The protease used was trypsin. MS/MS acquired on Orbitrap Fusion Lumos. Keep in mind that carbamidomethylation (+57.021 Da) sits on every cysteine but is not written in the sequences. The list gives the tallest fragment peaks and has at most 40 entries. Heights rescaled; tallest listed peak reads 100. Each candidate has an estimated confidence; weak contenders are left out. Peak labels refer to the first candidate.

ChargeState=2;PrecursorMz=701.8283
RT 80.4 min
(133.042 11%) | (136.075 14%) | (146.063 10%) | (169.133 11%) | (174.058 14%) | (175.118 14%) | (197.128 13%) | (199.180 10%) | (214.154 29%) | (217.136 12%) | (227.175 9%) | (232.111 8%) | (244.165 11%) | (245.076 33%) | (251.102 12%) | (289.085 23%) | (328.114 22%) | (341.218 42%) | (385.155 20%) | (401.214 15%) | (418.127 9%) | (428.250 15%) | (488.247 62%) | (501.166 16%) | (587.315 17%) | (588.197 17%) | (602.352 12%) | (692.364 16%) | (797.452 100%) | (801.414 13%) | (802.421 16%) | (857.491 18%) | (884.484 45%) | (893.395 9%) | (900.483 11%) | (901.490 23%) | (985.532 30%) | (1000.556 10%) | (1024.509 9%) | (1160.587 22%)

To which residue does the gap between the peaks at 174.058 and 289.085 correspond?
The difference is 115.027, which corresponds to aspartate (D), residue mass 115.027.

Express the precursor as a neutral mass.
1401.642 Da [(m/z − 1.00728) × 2].

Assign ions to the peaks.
[(175.12, "y1 +R"), (401.21, "y3 +PE"), (488.25, "y4 +S"), (587.32, "y5 +V"), (797.45, "y7 +PL"), (884.48, "y8 +S"), (985.53, "y9 +T"), (174.06, "b1 +[Acetyl]-M"), (289.09, "b2 +D"), (418.13, "b3 +E"), (501.17, "b4-18"), (588.20, "b5-18"), (146.06, "a1"), (245.08, "internal-DE")]

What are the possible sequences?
{"[Acetyl]-MDETSPLVSPER": "99%"}
Likely interfering peptide: QICVVMLESPPK/2 at m/z 700.87, with y2 244.17, y3 341.22, y4 428.25, y7 801.41, y8 900.48